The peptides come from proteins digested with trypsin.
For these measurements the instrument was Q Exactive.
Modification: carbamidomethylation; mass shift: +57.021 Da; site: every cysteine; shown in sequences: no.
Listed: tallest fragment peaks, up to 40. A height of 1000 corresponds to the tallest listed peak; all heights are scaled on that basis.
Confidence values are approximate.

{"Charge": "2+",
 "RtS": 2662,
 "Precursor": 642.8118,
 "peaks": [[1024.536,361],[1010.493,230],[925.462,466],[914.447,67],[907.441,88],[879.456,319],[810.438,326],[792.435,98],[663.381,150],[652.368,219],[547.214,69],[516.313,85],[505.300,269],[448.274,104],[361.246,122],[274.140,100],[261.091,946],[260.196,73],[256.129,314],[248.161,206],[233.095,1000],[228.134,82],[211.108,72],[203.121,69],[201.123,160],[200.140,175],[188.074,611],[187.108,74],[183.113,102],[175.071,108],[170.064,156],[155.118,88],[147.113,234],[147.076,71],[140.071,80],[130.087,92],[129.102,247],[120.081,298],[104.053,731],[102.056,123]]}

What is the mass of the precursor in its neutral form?
A neutral mass of 1283.609 Da follows from (m/z − 1.00728) × 2.

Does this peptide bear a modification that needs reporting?
None to report.

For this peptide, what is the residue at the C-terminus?
K, lysine.

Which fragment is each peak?
102.056 is Imm-E, 104.053 is Imm-M, 120.081 is Imm-F, 129.102 is y1-H2O, 130.087 is y1-NH3, 147.113 is y1, 183.113 is internal SL-H2O, 201.123 is internal SL, 233.095 is a2, 248.161 is y2, 261.091 is b2, 361.246 is y3, 448.274 is y4, 505.300 is y5, 652.368 is y6, 792.435 is y8-H2O, 810.438 is y8, 925.462 is y9, 1024.536 is y10

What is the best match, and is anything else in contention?
MEVDGTFGSLTK
Certainty: very strong, 99%

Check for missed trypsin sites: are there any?
Missed cleavages: none.